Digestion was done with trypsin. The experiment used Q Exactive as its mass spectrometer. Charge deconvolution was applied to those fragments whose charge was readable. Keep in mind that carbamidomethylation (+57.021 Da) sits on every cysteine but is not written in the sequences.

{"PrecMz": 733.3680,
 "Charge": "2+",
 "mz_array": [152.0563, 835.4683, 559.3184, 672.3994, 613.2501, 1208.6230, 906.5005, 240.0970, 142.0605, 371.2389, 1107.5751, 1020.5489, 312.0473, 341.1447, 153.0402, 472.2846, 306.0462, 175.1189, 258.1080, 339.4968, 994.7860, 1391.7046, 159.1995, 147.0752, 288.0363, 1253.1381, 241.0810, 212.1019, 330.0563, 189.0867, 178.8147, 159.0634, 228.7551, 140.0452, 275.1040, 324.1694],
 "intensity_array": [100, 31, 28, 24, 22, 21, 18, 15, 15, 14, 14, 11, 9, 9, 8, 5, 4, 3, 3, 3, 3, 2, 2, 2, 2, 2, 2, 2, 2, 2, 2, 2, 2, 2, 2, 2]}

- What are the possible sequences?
  EQTSNAYISTPVR
Confidence: 0.99
Other candidates: nothing close

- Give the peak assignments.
  175.1189: y1
371.2389: y3
472.2846: y4
559.3184: y5
672.3994: y6
835.4683: y7
906.5005: y8
1020.5489: y9
1107.5751: y10
1208.6230: y11
258.1080: b2
240.0970: b2-H2O
241.0810: b2-NH3
341.1447: b3-H2O
613.2501: b6-H2O
189.0867: internal TS

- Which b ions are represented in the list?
  b2.